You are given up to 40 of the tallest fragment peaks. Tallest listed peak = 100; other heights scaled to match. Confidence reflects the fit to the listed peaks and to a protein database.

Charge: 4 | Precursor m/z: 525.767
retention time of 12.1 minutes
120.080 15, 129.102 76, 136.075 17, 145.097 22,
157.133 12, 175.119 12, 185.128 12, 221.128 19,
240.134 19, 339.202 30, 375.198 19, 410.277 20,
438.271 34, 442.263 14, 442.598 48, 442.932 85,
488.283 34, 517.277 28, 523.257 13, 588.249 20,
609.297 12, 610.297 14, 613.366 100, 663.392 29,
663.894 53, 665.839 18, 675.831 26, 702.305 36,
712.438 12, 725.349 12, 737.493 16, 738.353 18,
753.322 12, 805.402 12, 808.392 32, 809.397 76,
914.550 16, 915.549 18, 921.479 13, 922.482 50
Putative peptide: SGKFESRKDAAGNTYLEAR
Conf.: 60%
Neutral mass: 2099.039 Da
Ion assignments: 120.080 imm F | 136.075 imm Y | 175.119 y(1) | 375.198 y(3) | 488.283 y(4) | 609.297 b(12)-NH3++ | 665.839 b(13)-H2O++ | 725.349 b(14)++

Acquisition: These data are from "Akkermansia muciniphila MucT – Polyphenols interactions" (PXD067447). The sample was obtained from Akkermansia muciniphila ATCC BAA-835. The sample was digested using trypsin. Acquisition details: instrument Orbitrap Exploris 480, fragmentation HCD.